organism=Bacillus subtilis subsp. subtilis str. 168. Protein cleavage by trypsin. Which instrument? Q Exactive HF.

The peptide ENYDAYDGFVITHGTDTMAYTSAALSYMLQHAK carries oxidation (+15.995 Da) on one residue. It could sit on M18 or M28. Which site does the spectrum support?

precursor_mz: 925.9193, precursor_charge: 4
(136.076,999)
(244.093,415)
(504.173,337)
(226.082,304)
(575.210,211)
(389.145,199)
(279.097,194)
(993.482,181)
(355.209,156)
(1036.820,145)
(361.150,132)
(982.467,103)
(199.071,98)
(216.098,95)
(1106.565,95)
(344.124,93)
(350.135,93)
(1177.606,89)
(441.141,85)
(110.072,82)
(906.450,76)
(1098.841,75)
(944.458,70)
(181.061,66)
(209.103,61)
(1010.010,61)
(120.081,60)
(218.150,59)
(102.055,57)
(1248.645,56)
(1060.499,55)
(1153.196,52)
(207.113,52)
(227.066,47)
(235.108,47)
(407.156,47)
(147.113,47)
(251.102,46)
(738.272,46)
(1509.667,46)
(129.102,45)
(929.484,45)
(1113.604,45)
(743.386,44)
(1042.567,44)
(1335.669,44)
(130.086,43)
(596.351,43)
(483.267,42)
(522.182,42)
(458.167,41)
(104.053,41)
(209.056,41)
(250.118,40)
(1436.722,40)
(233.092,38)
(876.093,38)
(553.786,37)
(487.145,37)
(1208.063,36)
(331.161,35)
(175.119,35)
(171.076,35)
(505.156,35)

Position of the modification: M28. Written out: ENYDAYDGFVITHGTDTMAYTSAALSYM[+15.9949]LQHAK. y8 at 993.482, y9 at 1106.565 and y10 at 1177.606 can be matched with the modification on M28, but not with it on M18.

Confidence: confident
Peak labels: {"immonium Y": 136.076, "b2": 244.093, "b4-H2O": 504.173, "b2-H2O": 226.082, "b5-H2O": 575.210, "b3-H2O": 389.145, "internal YD": 279.097, "y8": 993.482, "y3": 355.209, "y28³⁺": 1036.820, "y27³⁺": 982.467, "a2": 216.098, "y9": 1106.565, "internal YDA": 350.135, "y10": 1177.606, "immonium H": 110.072, "y7": 906.450, "y30³⁺": 1098.841, "internal HA": 209.103, "immonium F": 120.081, "y2": 218.150, "a1": 102.055, "y11": 1248.645, "y29³⁺": 1060.499, "y31³⁺": 1153.196, "internal AY-CO": 207.113, "b2-NH3": 227.066, "internal AY": 235.108, "b3": 407.156, "y1": 147.113, "internal SY": 251.102, "b6-H2O": 738.272, "y1-H2O": 129.102, "y8-CH4SO": 929.484, "y10-CH4SO": 1113.604, "y6": 743.386, "y9-CH4SO": 1042.567, "y12": 1335.669, "y1-NH3": 130.086, "y5": 596.351, "y4": 483.267, "b4": 522.182, "immonium M": 104.053, "y13": 1436.722, "internal SY-H2O": 233.092, "y24³⁺": 876.093, "y9²⁺": 553.786, "internal TSAA": 331.161, "b4-NH3": 505.156}